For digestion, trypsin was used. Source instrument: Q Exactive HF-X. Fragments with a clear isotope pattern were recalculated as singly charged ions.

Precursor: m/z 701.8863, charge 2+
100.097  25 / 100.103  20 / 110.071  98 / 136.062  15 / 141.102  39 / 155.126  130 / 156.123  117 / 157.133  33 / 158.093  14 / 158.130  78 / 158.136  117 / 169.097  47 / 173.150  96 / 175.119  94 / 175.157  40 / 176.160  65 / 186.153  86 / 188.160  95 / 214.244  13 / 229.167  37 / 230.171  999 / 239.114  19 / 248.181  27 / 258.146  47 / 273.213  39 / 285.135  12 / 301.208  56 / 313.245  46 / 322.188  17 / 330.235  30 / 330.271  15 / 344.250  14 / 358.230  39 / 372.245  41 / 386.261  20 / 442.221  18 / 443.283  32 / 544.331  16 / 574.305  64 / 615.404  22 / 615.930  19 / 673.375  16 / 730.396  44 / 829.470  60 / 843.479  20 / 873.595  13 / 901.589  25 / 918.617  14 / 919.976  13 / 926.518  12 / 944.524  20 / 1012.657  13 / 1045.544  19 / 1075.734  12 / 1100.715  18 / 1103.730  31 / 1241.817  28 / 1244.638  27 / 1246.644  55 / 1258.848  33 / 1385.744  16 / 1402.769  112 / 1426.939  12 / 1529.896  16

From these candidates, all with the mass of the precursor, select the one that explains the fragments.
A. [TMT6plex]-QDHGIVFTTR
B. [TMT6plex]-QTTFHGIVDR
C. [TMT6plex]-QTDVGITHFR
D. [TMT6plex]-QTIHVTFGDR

The answer is C, [TMT6plex]-QTDVGITHFR.

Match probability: 99%
Assignments:
230.171,intact tag
1402.769,prec
110.071,imm H
175.119,y1
574.305,b3
829.470,y7
730.396,b5
358.230,b1
330.235,a1
843.479,b6
944.524,b7
1045.544,y9
442.221,y3-NH3
322.188,y2
673.375,b4
158.093,y1-NH3
926.518,b7-H2O